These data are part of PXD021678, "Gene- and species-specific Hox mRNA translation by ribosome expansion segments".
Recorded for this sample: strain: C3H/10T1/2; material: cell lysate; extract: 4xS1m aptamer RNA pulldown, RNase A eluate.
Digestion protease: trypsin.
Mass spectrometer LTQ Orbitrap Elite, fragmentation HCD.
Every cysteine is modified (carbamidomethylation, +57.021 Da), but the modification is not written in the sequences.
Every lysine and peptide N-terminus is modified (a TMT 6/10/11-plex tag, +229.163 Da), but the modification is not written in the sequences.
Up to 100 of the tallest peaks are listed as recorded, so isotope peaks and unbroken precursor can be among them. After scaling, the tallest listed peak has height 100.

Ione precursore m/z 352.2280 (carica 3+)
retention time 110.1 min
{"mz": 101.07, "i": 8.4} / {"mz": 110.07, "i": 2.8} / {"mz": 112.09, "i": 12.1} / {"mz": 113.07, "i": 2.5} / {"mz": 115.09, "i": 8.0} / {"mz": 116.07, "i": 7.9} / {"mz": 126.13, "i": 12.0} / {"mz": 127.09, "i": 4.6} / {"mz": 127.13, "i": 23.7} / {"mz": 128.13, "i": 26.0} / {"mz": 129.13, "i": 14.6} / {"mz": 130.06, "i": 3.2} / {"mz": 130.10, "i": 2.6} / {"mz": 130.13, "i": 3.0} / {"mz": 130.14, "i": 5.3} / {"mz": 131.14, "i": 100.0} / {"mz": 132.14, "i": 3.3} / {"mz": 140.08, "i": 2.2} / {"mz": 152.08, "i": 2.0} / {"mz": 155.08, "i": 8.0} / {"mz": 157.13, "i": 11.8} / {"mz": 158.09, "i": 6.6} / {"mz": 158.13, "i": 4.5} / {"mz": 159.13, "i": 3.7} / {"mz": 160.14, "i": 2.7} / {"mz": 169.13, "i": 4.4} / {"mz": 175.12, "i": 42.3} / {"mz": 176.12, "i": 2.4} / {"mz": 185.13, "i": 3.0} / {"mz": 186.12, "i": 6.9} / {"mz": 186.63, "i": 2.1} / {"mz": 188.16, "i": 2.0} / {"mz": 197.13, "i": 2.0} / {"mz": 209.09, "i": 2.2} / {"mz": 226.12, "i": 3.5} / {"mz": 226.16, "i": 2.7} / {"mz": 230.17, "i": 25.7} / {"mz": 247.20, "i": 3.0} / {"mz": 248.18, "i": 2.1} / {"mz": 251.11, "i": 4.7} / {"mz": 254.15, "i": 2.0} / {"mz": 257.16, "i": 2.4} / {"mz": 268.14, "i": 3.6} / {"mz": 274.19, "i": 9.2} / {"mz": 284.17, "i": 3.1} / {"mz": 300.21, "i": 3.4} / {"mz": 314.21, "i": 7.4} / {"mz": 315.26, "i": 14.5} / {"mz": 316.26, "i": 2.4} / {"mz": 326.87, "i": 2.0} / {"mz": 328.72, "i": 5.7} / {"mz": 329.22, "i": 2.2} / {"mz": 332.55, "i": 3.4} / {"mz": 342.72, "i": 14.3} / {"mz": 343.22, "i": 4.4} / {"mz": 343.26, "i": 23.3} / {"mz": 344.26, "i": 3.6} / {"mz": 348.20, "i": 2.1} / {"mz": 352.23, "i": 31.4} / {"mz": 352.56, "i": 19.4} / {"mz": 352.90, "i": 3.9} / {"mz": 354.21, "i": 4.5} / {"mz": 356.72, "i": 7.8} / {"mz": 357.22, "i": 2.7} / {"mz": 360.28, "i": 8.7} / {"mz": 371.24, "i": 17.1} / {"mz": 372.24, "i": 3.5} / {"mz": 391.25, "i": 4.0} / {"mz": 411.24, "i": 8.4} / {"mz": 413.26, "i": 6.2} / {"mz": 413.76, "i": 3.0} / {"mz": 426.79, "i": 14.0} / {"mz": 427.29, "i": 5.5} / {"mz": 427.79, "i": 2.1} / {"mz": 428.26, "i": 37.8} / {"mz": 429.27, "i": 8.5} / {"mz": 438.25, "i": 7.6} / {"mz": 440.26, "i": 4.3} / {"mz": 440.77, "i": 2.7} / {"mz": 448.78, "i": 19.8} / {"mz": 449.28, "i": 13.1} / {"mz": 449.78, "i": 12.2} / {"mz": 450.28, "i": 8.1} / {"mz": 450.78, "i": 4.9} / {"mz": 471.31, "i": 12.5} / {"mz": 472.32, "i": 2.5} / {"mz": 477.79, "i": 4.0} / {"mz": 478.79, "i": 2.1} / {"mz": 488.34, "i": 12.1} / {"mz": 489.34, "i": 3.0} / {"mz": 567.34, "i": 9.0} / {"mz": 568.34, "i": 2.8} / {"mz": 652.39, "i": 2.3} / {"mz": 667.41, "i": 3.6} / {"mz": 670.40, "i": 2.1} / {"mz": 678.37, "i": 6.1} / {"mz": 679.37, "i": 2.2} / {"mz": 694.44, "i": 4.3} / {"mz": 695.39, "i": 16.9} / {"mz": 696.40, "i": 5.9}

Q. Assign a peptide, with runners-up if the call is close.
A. IQRGPVR
ID confidence: 0.99
Close rivals: n/a

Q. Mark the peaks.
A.
immonium Q	101.07
immonium R-NH3	112.09
reporter	126.13
int. GP-CO	127.09
reporter	127.13
reporter	128.13
reporter	129.13
reporter	130.13
reporter	130.14
reporter	131.14
reporter iso1	132.14
int. GP	155.08
y1-NH3	158.09
int. PV-CO	169.13
y1	175.12
y1 iso1	176.12
y3++	186.12
y3++ iso1	186.63
int. PV	197.13
cleaved tag	230.17
int. GPV	254.15
y2-NH3	257.16
y2	274.19
y5-NH3++	284.17
b3++	314.21
a1	315.26
a1 iso1	316.26
b4++	342.72
b4++ iso1	343.22
b1	343.26
b1 iso1	344.26
y6-NH3++	348.20
precursor+++	352.23
precursor+++ iso1	352.56
precursor+++ iso2	352.90
y3-NH3	354.21
y6++	356.72
y6++ iso1	357.22
y3	371.24
y3 iso1	372.24
b5++	391.25
y4-NH3	411.24
y4	428.26
y4 iso1	429.27
b2	471.31
b2 iso1	472.32
y5-NH3	567.34
y5-NH3 iso1	568.34
b4-NH3	667.41
y6-NH3	695.39
y6-NH3 iso1	696.40

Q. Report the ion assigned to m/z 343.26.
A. m/z 343.26 is b1: the first residue (I), charge 1+.

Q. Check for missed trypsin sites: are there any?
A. After R3; 1 in total.